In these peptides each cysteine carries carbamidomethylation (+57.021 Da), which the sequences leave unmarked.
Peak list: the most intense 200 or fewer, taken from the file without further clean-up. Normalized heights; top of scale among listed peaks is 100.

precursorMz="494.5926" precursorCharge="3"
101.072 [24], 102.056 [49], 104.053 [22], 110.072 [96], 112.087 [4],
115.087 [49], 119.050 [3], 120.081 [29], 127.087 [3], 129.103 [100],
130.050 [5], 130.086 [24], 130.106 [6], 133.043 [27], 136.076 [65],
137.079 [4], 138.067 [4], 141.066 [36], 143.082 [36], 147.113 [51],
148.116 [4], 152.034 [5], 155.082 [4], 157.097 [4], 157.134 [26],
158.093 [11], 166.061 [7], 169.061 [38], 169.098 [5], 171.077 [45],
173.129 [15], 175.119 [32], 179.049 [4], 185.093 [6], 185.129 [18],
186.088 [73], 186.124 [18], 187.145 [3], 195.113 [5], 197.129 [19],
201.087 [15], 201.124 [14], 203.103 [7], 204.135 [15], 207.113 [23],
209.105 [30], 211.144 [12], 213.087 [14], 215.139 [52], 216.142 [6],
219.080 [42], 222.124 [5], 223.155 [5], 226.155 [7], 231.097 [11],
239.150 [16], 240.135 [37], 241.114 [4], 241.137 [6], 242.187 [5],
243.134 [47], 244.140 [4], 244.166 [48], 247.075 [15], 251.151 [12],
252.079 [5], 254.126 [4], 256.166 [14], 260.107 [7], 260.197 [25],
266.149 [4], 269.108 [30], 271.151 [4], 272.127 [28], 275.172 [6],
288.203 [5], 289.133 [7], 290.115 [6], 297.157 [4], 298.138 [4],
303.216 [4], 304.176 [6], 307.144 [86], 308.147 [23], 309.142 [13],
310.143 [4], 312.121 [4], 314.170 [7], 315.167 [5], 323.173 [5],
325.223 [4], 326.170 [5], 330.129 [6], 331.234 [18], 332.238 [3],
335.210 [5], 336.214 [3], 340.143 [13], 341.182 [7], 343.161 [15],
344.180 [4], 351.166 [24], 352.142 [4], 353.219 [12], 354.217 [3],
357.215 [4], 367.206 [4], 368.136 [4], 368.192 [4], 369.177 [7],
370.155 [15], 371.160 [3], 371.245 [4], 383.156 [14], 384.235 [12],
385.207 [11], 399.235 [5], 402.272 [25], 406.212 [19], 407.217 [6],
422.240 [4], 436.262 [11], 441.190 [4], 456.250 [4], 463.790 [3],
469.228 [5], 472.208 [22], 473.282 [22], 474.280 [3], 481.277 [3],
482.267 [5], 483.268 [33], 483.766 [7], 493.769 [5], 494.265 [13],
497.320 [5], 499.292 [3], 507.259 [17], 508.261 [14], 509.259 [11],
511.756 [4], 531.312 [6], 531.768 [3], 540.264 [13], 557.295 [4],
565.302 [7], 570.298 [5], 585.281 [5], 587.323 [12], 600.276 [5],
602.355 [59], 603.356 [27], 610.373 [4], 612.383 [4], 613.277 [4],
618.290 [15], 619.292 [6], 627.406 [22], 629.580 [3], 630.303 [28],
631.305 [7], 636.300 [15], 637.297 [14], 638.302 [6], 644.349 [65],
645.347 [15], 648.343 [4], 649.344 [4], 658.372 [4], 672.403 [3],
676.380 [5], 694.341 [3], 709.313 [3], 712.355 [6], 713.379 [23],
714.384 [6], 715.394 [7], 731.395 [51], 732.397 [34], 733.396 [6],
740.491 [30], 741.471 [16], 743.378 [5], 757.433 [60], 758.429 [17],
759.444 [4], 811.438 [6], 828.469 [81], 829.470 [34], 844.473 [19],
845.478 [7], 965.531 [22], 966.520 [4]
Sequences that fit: {"ANVTMHALGNGQLR": "99%"}
Theoretical neutral mass: 1480.7569 Da
Mass error: -0.6 ppm
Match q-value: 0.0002
Observed mass: 1480.756 Da
Peak assignments: [(101.07, "Imm-Q"), (104.05, "Imm-M"), (110.07, "Imm-H"), (112.09, "Imm-R-NH3"), (158.09, "a2"), (169.06, "b2-NH3"), (175.12, "y1"), (186.09, "b2"), (288.20, "y2"), (297.16, "internal-NVT-H2O"), (315.17, "internal-NVT"), (340.14, "internal-MHA"), (352.14, "internal-TMH-H2O"), (368.19, "b4-H2O"), (369.18, "b4-NH3"), (370.16, "internal-TMH"), (371.16, "internal-TMH isotope"), (399.24, "y3-NH3"), (441.19, "internal-TMHA"), (473.28, "y4"), (483.27, "y9++"), (483.77, "y9++ isotope"), (570.30, "y5-NH3"), (587.32, "y5"), (644.35, "y6"), (645.35, "y6 isotope"), (757.43, "y7"), (811.44, "y8-NH3"), (828.47, "y8"), (829.47, "y8 isotope"), (965.53, "y9")]

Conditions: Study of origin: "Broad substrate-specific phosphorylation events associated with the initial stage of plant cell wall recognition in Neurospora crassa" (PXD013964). Species of origin: Neurospora crassa. The sample: strain: FGSC 2489; genotype: wild type; medium: Vogel's salts, pre-grown on 2% sucrose; treatment: D-galacturonic acid + L-rhamnose; dose: 1 mM each; time: 2 minute. The protein sample was treated with trypsin for digestion. Recorded on Q Exactive.